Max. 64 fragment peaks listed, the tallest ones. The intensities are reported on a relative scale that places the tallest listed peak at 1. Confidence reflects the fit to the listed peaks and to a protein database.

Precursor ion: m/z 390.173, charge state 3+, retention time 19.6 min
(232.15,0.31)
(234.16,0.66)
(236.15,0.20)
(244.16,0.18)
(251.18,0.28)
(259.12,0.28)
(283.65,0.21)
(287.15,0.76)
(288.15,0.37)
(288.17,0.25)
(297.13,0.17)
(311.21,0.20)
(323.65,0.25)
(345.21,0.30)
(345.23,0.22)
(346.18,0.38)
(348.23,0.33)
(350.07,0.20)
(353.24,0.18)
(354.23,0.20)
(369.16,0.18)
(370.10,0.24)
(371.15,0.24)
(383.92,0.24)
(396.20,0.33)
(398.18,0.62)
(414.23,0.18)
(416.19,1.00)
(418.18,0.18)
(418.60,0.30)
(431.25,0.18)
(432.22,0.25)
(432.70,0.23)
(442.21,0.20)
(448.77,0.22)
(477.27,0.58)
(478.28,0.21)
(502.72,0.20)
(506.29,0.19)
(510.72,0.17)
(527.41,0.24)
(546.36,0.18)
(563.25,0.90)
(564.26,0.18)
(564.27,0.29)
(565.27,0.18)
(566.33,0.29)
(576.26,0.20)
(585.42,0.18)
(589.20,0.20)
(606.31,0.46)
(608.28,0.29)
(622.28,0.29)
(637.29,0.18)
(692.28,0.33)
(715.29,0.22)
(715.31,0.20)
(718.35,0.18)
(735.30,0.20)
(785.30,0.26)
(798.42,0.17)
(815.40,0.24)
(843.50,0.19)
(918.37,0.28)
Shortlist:
  LHPEEFEHM [near certain, 99%]
PTMs: none
Elemental formula: C52H73N13O16S
Calculated mass: 1167.5019 Da
Intensity explained: 30%
Bond coverage: 7 of 8
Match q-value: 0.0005
Peptide ends: one end was not made by the enzyme
Residues whose order the peaks leave open: L1-H2
Explained peaks:
(232.15,0.31) [?]
(234.16,0.66) [?]
(236.15,0.20) [?]
(244.16,0.18) [?]
(251.18,0.28) [b2]
(259.12,0.28) [?]
(283.65,0.21) [?]
(287.15,0.76) [y2]
(288.15,0.37) [?]
(288.17,0.25) [?]
(297.13,0.17) [?]
(311.21,0.20) [?]
(323.65,0.25) [?]
(345.21,0.30) [?]
(345.23,0.22) [?]
(346.18,0.38) [?]
(348.23,0.33) [b3]
(350.07,0.20) [?]
(353.24,0.18) [?]
(354.23,0.20) [?]
(369.16,0.18) [?]
(370.10,0.24) [?]
(371.15,0.24) [?]
(383.92,0.24) [?]
(396.20,0.33) [?]
(398.18,0.62) [?]
(414.23,0.18) [?]
(416.19,1.00) [y3]
(418.18,0.18) [?]
(418.60,0.30) [?]
(431.25,0.18) [?]
(432.22,0.25) [?]
(432.70,0.23) [?]
(442.21,0.20) [?]
(448.77,0.22) [?]
(477.27,0.58) [b4]
(478.28,0.21) [b4 isotope]
(502.72,0.20) [?]
(506.29,0.19) [?]
(510.72,0.17) [b8++]
(527.41,0.24) [?]
(546.36,0.18) [?]
(563.25,0.90) [y4]
(564.26,0.18) [y4 isotope]
(564.27,0.29) [?]
(565.27,0.18) [?]
(566.33,0.29) [?]
(576.26,0.20) [?]
(585.42,0.18) [?]
(589.20,0.20) [?]
(606.31,0.46) [b5]
(608.28,0.29) [?]
(622.28,0.29) [?]
(637.29,0.18) [?]
(692.28,0.33) [y5]
(715.29,0.22) [?]
(715.31,0.20) [?]
(718.35,0.18) [?]
(735.30,0.20) [?]
(785.30,0.26) [?]
(798.42,0.17) [?]
(815.40,0.24) [?]
(843.50,0.19) [?]
(918.37,0.28) [y7]

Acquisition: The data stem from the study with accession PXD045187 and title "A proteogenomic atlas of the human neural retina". Material from Homo sapiens was analysed. Recorded for this sample: material: neural retina; clinical group: healthy (no visual impairment). The protease used was chymotrypsin. Run on timsTOF Pro 2. Fragment m/z values are accurate only to about 0.5.